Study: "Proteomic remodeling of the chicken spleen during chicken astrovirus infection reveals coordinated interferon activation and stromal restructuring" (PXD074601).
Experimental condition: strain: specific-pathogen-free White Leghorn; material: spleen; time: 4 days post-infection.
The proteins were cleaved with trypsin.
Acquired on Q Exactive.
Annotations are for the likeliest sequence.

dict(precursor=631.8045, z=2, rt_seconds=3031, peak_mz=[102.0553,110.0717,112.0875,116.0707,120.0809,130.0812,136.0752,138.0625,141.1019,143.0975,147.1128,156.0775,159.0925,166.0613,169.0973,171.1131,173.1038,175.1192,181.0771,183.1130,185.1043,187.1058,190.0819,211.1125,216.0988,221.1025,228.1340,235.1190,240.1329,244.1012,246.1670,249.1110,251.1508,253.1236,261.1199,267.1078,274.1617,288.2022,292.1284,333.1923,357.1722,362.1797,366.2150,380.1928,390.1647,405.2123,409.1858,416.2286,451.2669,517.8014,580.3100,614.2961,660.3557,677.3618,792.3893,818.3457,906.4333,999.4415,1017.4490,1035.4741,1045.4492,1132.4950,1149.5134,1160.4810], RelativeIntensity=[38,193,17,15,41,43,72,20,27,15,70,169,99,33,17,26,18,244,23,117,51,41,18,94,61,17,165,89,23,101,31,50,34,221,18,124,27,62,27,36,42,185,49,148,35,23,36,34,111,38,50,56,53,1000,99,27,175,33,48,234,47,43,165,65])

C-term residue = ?
The residue is arginine (R).

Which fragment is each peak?
175.1192 (y1 +R), 288.2022 (y2 +L), 451.2669 (y3 +Y), 580.3100 (y4 +E), 677.3618 (y5 +P), 792.3893 (y6 +D), 906.4333 (y7 +N), 1035.4741 (y8 +E), 1149.5134 (y9 +N), 228.1340 (b2 +IN), 1132.4950 (y9-NH3), 390.1647 (int(PEY)), 102.0553 (imm(E)), 112.0875 (imm(R-NH3)), 136.0752 (imm(Y))

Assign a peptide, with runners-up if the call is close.
INENDPEYLR - very strong, 99%